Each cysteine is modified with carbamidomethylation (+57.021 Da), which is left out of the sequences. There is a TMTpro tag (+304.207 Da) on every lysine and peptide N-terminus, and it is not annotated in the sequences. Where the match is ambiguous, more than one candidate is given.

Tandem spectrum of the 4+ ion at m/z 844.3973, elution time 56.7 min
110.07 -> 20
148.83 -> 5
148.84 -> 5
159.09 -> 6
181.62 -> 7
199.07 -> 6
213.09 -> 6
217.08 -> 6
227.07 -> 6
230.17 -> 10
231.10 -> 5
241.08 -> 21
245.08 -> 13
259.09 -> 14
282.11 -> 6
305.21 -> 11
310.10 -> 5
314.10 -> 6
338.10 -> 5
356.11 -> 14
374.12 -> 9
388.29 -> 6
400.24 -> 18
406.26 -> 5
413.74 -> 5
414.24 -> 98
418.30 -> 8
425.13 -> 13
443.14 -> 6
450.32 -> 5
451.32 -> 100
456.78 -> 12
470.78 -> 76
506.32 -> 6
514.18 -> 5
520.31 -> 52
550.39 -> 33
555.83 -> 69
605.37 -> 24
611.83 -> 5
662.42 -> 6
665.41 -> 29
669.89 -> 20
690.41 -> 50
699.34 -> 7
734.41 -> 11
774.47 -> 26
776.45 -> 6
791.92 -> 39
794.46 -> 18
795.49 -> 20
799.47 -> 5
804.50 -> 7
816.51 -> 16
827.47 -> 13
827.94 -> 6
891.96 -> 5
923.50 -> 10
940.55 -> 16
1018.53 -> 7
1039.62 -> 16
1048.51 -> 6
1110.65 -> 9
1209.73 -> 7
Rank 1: ISGQHLVAVEEDAES[+79.9663]EDEEEEDVK
Assignment confidence: very high, 99%
Formula: C126[13C]14H223N30[15N]4O59P
Theoretical neutral mass: 3373.5583 Da
Intensity explained: 78%
Bond coverage: 16 of 23
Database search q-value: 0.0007
Protein match: Nucleophosmin (NPM1, P06748)
Residues: 111-134
Measured neutral mass: 3373.560 Da
Specificity: one end was not made by the enzyme
Peak assignments:
y1	451.32
y2	550.39
y3	665.41
y4	794.46
y5	923.50
b1	418.30
b4	690.41
b5	827.47
b5^2	414.24
b6	940.55
b6^2	470.78
b7	1039.62
b7^2	520.31
b8	1110.65
b8^2	555.83
b9	1209.73
b9^2	605.37
b10^2	669.89
b11^2	734.41
b12^2	791.92
b14^2	891.96
y4-H2O	776.45
b17-H3PO4^2	1048.51
a4	662.42
a5	799.47
ED-CO internal	217.08
ED-H2O internal	227.07
EE-CO internal	231.10
EE-H2O internal	241.08
ED internal	245.08
EE internal	259.09
EED-H2O internal	356.11
EED internal	374.12
imm. H	110.07
cleaved tag	305.21

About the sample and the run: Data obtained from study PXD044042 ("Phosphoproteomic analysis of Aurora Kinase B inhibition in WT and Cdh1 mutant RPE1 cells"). Sample source (organism): Homo sapiens. The sample: strain: RPE1; material: cells; tmt mix: wild type and Cdh1 mutant, barasertib and untreated. Proteolytic enzyme: trypsin. The mass spectrometer used was Orbitrap Eclipse, with HCD as the fragmentation method.